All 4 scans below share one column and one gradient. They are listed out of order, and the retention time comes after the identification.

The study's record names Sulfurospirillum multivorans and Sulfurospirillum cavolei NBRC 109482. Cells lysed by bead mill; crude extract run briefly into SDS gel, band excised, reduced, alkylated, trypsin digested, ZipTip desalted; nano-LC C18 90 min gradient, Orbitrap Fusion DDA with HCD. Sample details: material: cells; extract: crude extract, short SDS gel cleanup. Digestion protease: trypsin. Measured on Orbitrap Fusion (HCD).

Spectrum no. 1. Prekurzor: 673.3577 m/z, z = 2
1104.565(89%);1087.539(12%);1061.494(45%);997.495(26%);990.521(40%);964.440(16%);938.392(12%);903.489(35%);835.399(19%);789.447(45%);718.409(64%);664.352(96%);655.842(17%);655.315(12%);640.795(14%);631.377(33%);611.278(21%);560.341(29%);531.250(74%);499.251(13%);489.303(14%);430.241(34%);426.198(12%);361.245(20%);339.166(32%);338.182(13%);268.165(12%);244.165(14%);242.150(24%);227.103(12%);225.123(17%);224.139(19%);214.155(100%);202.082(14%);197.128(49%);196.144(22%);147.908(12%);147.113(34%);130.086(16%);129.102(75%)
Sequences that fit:
1. QINSNASAAQTIK, confident, 99%
Ions assigned:
1104.565(89%) y11;1087.539(12%) y11-NH3;1061.494(45%) n/a;997.495(26%) n/a;990.521(40%) y10;964.440(16%) n/a;938.392(12%) n/a;903.489(35%) y9;835.399(19%) n/a;789.447(45%) y8;718.409(64%) y7;664.352(96%) p-H2O++;655.842(17%) n/a;655.315(12%) n/a;640.795(14%) n/a;631.377(33%) y6;611.278(21%) b6-NH3;560.341(29%) y5;531.250(74%) n/a;499.251(13%) n/a;489.303(14%) y4;430.241(34%) n/a;426.198(12%) b4-NH3;361.245(20%) y3;339.166(32%) b3-NH3;338.182(13%) b3-H2O;268.165(12%) n/a;244.165(14%) n/a;242.150(24%) b2;227.103(12%) n/a;225.123(17%) b2-NH3;224.139(19%) b2-H2O;214.155(100%) a2;202.082(14%) NS internal;197.128(49%) n/a;196.144(22%) n/a;147.908(12%) n/a;147.113(34%) y1;130.086(16%) y1-NH3;129.102(75%) y1-H2O
Recorded at 22.3 min

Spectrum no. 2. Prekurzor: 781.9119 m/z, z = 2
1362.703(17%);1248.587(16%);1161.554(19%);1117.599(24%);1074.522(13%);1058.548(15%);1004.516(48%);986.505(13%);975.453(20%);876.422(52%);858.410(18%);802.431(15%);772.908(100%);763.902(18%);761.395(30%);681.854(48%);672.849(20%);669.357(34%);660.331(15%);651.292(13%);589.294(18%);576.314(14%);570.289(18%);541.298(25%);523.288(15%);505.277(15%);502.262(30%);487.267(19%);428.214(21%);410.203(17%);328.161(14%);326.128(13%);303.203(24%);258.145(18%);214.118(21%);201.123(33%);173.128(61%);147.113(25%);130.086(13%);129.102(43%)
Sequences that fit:
1. SLGSTLKDGQAW[+15.9949]GVK, fairly confident, 90%
Ions assigned:
1362.703(17%) y13;1248.587(16%) n/a;1161.554(19%) n/a;1117.599(24%) y10;1074.522(13%) n/a;1058.548(15%) b11;1004.516(48%) y9;986.505(13%) y9-H2O;975.453(20%) n/a;876.422(52%) y8;858.410(18%) y8-H2O;802.431(15%) b8;772.908(100%) p-H2O++;763.902(18%) n/a;761.395(30%) y7;681.854(48%) y13++;672.849(20%) y13-H2O++;669.357(34%) n/a;660.331(15%) n/a;651.292(13%) n/a;589.294(18%) n/a;576.314(14%) y5;570.289(18%) n/a;541.298(25%) b6-H2O;523.288(15%) n/a;505.277(15%) y4;502.262(30%) n/a;487.267(19%) y4-H2O;428.214(21%) b5-H2O;410.203(17%) n/a;328.161(14%) n/a;326.128(13%) n/a;303.203(24%) y3;258.145(18%) b3;214.118(21%) n/a;201.123(33%) b2;173.128(61%) a2;147.113(25%) y1;130.086(13%) y1-NH3;129.102(43%) y1-H2O
Recorded at 38.1 min

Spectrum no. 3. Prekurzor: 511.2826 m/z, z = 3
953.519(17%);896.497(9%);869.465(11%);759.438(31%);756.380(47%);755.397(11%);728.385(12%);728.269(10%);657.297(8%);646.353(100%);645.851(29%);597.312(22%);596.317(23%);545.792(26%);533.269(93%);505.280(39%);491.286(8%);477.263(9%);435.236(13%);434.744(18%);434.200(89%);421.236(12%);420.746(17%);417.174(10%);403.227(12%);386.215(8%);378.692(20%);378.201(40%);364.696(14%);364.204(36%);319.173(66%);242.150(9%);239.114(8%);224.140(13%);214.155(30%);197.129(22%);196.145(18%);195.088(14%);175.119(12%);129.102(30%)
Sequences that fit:
1. QLVTHGHILVN[+0.9840]GSR, confident, 99%
Ions assigned:
953.519(17%) y9;896.497(9%) y8;869.465(11%) b8-NH3;759.438(31%) y7;756.380(47%) b7-NH3;755.397(11%) b7-H2O;728.385(12%) n/a;728.269(10%) n/a;657.297(8%) n/a;646.353(100%) y6;645.851(29%) y12++;597.312(22%) n/a;596.317(23%) y11++;545.792(26%) y10++;533.269(93%) y5;505.280(39%) p-H2O+++;491.286(8%) b9-H2O++;477.263(9%) y9++;435.236(13%) b8-NH3++;434.744(18%) b8-H2O++;434.200(89%) y4;421.236(12%) n/a;420.746(17%) n/a;417.174(10%) y4-NH3;403.227(12%) n/a;386.215(8%) n/a;378.692(20%) b7-NH3++;378.201(40%) b7-H2O++;364.696(14%) n/a;364.204(36%) n/a;319.173(66%) y3;242.150(9%) b2;239.114(8%) TH internal;224.140(13%) b2-H2O;214.155(30%) a2;197.129(22%) n/a;196.145(18%) n/a;195.088(14%) HG internal;175.119(12%) y1;129.102(30%) n/a
Recorded at 34.7 min

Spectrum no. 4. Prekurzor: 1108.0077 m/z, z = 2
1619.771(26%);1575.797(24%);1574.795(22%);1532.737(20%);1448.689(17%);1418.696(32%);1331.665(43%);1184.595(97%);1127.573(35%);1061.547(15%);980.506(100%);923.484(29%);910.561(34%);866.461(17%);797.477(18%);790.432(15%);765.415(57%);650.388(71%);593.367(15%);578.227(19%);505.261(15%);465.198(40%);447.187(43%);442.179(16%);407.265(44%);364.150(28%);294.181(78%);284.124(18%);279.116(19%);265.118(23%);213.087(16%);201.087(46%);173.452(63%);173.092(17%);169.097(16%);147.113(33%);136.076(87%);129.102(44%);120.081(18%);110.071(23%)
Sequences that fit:
1. AEYTMSNSFGFGGTN[+0.9840]GSVIFK, confident, 99%
Ions assigned:
1619.771(26%) y16;1575.797(24%) n/a;1574.795(22%) n/a;1532.737(20%) y15;1448.689(17%) n/a;1418.696(32%) y14;1331.665(43%) y13;1184.595(97%) y12;1127.573(35%) y11;1061.547(15%) n/a;980.506(100%) y10;923.484(29%) y9;910.561(34%) n/a;866.461(17%) y8;797.477(18%) n/a;790.432(15%) n/a;765.415(57%) y7;650.388(71%) y6;593.367(15%) y5;578.227(19%) b5-H2O;505.261(15%) n/a;465.198(40%) b4;447.187(43%) b4-H2O;442.179(16%) n/a;407.265(44%) y3;364.150(28%) b3;294.181(78%) y2;284.124(18%) n/a;279.116(19%) n/a;265.118(23%) YT internal;213.087(16%) n/a;201.087(46%) b2;173.452(63%) n/a;173.092(17%) a2;169.097(16%) n/a;147.113(33%) y1;136.076(87%) immonium Y;129.102(44%) y1-H2O;120.081(18%) immonium F;110.071(23%) n/a
Recorded at 75.9 min